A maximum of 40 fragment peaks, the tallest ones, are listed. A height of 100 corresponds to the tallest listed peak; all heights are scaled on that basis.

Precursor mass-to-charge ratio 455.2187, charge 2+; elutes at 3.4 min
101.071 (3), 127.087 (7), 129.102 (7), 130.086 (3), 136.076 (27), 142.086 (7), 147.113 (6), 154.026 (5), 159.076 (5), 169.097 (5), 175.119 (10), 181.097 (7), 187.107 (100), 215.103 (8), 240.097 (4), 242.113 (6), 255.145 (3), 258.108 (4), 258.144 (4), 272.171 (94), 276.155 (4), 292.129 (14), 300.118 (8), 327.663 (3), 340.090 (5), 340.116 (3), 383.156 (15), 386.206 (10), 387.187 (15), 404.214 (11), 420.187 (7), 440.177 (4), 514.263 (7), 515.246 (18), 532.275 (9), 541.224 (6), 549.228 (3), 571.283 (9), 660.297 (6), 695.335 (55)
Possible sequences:
- DVYQQEK (confidence 99%)
Precursor error: -1.2 ppm | Backbone bonds with an ion: 5 of 6 | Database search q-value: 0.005 | Precursor neutral mass: 908.423 Da | Stretches of unproven order: D1-V2
Annotated peaks: 147.113: y1 +K, 276.155: y2 +E, 404.214: y3 +Q, 532.275: y4 +Q, 695.335: y5 +Y, 215.103: b2 +DV, 129.102: y1-H2O, 130.086: y1-NH3, 258.144: y2-H2O, 386.206: y3-H2O, 387.187: y3-NH3, 514.263: y4-H2O, 515.246: y4-NH3, 187.107: a2, 240.097: internal-QE-H2O, 258.108: internal-QE, 292.129: internal-YQ, 420.187: internal-YQQ, 549.228: internal-YQQE, 101.071: Imm-Q, 136.076: Imm-Y

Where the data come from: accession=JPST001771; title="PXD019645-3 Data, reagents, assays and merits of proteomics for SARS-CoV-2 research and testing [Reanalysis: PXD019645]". Sample conditions: material: cells. Proteolytic enzyme: trypsin. Measurements were performed with Orbitrap Fusion Lumos as the instrument.